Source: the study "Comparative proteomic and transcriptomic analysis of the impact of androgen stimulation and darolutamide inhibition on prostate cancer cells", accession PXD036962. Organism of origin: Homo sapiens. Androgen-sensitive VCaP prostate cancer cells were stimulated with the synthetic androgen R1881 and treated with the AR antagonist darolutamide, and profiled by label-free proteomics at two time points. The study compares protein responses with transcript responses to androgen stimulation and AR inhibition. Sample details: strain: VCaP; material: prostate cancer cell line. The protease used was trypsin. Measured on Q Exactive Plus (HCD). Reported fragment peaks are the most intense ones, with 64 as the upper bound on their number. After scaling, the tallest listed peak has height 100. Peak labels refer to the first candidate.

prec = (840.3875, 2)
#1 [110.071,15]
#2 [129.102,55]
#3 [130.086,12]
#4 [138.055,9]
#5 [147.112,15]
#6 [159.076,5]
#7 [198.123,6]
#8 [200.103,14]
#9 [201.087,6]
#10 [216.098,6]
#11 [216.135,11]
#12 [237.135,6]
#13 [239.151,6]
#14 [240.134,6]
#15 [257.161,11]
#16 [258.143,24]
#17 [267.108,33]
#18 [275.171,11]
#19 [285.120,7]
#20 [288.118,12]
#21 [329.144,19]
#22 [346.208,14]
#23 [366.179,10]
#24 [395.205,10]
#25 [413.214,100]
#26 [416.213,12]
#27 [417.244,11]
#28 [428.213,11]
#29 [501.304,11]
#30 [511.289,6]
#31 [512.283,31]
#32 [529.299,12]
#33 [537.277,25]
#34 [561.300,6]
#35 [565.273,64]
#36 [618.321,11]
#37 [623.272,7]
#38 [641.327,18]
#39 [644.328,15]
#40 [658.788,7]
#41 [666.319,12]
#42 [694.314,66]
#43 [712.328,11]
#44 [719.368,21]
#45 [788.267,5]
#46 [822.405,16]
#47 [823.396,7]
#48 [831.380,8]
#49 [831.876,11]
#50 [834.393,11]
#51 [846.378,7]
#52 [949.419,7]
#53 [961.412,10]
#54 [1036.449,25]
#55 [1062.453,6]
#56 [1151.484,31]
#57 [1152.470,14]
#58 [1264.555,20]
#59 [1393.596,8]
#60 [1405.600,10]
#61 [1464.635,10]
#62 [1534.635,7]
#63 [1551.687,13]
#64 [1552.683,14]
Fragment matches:
129.102,y_1-H2O
130.086,y_1-NH3
147.112,y_1
159.076,SA internal
198.123,b_2-H2O
200.103,AQ internal
201.087,AE internal
216.098,TGG internal
216.135,b_2
257.161,y_2-H2O
258.143,y_2-NH3
275.171,y_2
288.118,SAE internal
346.208,y_3
416.213,b_4
417.244,y_4
501.304,a_5
511.289,b_5-H2O
529.299,b_5
561.300,y_6
618.321,y_7
623.272,b_13-H2O²⁺
644.328,b_6
658.788,b_14-H2O²⁺
694.314,b_15-H2O²⁺
719.368,y_8
831.380,parent-H2O²⁺
831.876,parent-NH3²⁺
834.393,y_9
846.378,b_8
949.419,y_10
961.412,b_9
1036.449,y_11
1062.453,b_10
1151.484,y_12
1264.555,y_13
1393.596,y_14
1405.600,b_15
1464.635,y_15
1534.635,y_16-NH3
1551.687,y_16
1552.683,y_16+i
Candidate peptides:
1. KSAEIDSDDTGGSAAQK - 0.99
Formula: C66H110N20O31
Calculated mass: 1678.7646 Da
Mass error: -2.5 ppm
Share of listed intensity explained: 57%
Backbone bonds with an ion: 15 of 16
Protein match: Kinesin-1 heavy chain (KIF5B, P33176)